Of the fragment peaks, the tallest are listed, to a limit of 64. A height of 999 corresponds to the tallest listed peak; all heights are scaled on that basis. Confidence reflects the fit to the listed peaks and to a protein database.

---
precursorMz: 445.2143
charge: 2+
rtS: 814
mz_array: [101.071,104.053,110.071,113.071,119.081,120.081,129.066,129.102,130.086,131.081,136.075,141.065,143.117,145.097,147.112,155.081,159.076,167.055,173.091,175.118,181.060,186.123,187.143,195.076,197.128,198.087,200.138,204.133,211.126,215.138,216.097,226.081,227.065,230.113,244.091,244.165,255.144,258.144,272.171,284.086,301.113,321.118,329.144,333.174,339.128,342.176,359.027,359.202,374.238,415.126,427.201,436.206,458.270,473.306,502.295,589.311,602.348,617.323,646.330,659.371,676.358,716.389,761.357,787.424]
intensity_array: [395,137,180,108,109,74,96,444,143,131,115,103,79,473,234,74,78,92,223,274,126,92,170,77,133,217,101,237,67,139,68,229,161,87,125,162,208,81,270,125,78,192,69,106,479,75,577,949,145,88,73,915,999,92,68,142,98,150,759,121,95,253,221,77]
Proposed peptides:
  QDGMVSPR - 0.99
Modified residues: none | Molecular formula: C35H60N12O13S | Calculated mass: 888.4124 Da | Precursor error: +1.9 ppm | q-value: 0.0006
Peaks accounted for: a1 = 101.071 | imm(M) = 104.053 | y1 = 175.118 | a2 = 216.097 | b2-H2O = 226.081 | b2-NH3 = 227.065 | b2 = 244.091 | y2-NH3 = 255.144 | y2 = 272.171 | b3-NH3 = 284.086 | b3 = 301.113 | y3-NH3 = 342.176 | y3 = 359.202 | b4-NH3 = 415.126 | parent-H2O++ = 436.206 | y4 = 458.270 | y5 = 589.311 | y6 = 646.330 | y7 = 761.357

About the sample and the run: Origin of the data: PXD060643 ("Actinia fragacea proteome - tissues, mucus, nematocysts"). Organism: Actinia fragacea. Sample details: extract: SDT buffer protein extract, trypsin digest. Protein digestion was performed with trypsin. Analysis was carried out on Q Exactive HF.